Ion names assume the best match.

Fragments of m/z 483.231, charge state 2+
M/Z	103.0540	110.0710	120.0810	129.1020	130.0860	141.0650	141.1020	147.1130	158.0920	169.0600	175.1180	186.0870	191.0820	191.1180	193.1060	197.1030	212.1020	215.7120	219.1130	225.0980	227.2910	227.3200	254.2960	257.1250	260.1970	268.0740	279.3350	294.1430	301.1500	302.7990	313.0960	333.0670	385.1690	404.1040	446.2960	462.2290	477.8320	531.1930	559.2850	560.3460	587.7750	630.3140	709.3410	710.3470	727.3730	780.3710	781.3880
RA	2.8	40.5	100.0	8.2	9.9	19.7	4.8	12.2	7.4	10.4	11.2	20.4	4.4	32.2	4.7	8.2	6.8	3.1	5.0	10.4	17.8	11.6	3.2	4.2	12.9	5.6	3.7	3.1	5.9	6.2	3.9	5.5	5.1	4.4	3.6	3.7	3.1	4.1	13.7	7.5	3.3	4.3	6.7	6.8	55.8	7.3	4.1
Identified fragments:
y1 +K: 147.1130
y2 +I: 260.1970
y4 +SV: 446.2960
y5 +N: 560.3460
y6 +C[Methylthio]: 709.3410
y7 +A: 780.3710
b2 +AN: 186.0870
b3 +A: 257.1250
y1-H2O: 129.1020
y1-NH3: 130.0860
b2-NH3: 169.0600
a2: 158.0920
Candidate peptides:
1) ANAC[Methylthio]NSVIK, probability 99%
Monoisotopic mass: 964.4470 Da
Intensity explained: 21%
Residues whose order the peaks leave open: A1-N2, S6-V7

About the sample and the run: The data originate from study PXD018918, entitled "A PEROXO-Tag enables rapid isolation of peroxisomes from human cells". The sample derives from Homo sapiens. Conditions of this sample: strain: HEK293T; material: whole-cell lysate; extract: none (whole-cell digest); pool: Control-PEROXO and HA-PEROXO cells combined, high pH fractionated. Proteins were cut into peptides with trypsin. Analysis was carried out on Q Exactive HF-X.